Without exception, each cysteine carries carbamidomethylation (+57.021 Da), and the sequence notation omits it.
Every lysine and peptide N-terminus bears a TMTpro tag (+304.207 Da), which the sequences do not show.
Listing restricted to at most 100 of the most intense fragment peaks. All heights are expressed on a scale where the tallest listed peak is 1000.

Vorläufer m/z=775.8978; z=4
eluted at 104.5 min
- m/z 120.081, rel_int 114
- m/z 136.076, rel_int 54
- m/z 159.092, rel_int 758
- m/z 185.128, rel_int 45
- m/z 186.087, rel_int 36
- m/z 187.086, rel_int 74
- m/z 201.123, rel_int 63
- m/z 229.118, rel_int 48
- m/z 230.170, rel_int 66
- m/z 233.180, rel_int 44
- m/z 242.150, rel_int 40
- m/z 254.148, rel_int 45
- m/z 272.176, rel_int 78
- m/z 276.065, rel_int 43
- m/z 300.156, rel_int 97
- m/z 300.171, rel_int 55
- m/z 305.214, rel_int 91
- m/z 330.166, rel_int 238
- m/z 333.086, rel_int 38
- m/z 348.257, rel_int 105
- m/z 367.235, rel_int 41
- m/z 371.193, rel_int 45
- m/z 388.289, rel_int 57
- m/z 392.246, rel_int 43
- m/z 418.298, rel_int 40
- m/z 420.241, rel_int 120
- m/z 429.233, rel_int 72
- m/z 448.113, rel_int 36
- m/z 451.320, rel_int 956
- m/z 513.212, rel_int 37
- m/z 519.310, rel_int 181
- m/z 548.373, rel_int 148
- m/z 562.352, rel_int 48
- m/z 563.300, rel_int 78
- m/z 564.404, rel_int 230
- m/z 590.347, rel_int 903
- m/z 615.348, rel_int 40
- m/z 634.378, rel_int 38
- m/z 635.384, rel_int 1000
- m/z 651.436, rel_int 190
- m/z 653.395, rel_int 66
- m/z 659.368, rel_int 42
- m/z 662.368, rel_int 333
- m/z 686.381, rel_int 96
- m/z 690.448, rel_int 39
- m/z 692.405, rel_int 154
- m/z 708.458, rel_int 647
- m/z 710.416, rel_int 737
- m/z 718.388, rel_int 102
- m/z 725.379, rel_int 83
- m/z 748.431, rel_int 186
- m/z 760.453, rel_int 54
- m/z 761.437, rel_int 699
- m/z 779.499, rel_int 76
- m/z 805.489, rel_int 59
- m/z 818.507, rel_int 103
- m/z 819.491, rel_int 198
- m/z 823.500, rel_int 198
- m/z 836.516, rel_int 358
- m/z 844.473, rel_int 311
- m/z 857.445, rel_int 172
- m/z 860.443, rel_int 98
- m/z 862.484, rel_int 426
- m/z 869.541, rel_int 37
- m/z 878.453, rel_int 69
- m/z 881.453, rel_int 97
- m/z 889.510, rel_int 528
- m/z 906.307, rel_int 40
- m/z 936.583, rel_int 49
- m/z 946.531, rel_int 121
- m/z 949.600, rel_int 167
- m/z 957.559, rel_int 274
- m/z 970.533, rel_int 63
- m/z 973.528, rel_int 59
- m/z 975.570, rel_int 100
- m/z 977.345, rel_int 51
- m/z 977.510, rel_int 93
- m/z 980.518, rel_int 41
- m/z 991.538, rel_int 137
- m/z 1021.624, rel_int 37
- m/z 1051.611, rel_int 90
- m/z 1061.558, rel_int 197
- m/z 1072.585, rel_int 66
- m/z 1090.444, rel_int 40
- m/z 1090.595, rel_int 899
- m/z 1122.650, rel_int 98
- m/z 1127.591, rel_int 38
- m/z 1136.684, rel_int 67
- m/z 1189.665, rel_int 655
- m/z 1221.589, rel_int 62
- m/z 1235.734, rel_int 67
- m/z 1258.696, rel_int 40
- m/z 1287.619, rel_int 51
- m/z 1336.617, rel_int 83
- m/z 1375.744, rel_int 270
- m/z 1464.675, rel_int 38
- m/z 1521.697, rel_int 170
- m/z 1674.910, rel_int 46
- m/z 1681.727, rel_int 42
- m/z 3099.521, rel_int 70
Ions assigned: 451.320 = y1 +K; 653.395 = y2 +W(+15.99); 710.416 = y3 +G; 823.500 = y4 +L; 936.583 = y5 +L; 1051.611 = y6 +D; 1122.650 = y7 +A; 1235.734 = y8 +L; 420.241 = b1 +D; 519.310 = b2 +V; 590.347 = b3 +A; 889.510 = b5 +WL; 946.531 = b6 +G; 1061.558 = b7 +D; 1221.589 = b8 +C; 1336.617 = b9 +D; 1464.675 = b10 +Q; 1521.697 = b11 +G; 1681.727 = b12 +C; 635.384 = y2-H2O; 692.405 = y3-H2O; 805.489 = y4-H2O; 392.246 = a1; 562.352 = a3; 300.156 = int(LAD); 333.086 = int(GDC); 371.193 = int(ALAD); 448.113 = int(GDCD); 159.092 = imm W; 305.214 = cleaved tag
First choice: DVAWLGDCDQGCLALADLLGW(+15.99)K, probable
Mods: oxidation on W21
Theoretical neutral mass: 3099.5655 Da
Precursor error: -1.1 ppm
Explained intensity: 42%
Bonds covered: 19 of 21

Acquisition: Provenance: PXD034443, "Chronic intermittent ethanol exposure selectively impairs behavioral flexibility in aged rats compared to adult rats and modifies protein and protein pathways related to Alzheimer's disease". The biological source of the sample is Rattus norvegicus. Recorded for this sample: material: hippocampus; time: aged (70 weeks old at start); tmt mix: ethanol gavage and water gavage rats; fraction: 6. Proteolysis was carried out with trypsin. What were the spectra measured on? Q Exactive HF.